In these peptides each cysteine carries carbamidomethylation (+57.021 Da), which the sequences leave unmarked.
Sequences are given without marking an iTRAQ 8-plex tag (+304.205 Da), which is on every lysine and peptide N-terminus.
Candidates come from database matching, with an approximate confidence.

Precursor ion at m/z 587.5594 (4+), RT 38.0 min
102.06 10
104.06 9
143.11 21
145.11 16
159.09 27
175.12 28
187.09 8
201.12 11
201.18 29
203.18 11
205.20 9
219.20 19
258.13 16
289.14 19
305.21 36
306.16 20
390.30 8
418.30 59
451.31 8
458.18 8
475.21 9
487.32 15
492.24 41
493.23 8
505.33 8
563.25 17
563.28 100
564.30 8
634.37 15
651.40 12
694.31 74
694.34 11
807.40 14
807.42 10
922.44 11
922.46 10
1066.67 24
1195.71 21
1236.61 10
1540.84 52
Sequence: LSEKETEDLMAWMR (prob. 99%)
Intensity explained: 73%; Bonds covered: 12 of 13; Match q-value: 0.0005; Taxon: Felis catus
Matched peaks: imm E 102.06 | imm M 104.06 | imm W 159.09 | y_1 175.12 | internal-AW 258.13 | y_2-NH3 289.14 | cleaved tag 305.21 | y_2 306.16 | a_1 390.30 | b_1 418.30 | y_3-NH3 475.21 | b_2-H2O 487.32 | y_3 492.24 | b_2 505.33 | y_4 563.28 | b_3 634.37 | y_5 694.31 | y_6 807.40 | y_7 922.44 | b_4 1066.67 | b_5 1195.71 | b_8 1540.84

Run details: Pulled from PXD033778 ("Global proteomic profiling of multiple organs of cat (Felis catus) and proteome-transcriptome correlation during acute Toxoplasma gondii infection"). organism=Felis catus. Enzymatic digestion was performed using trypsin. Acquisition was done on TripleTOF 5600.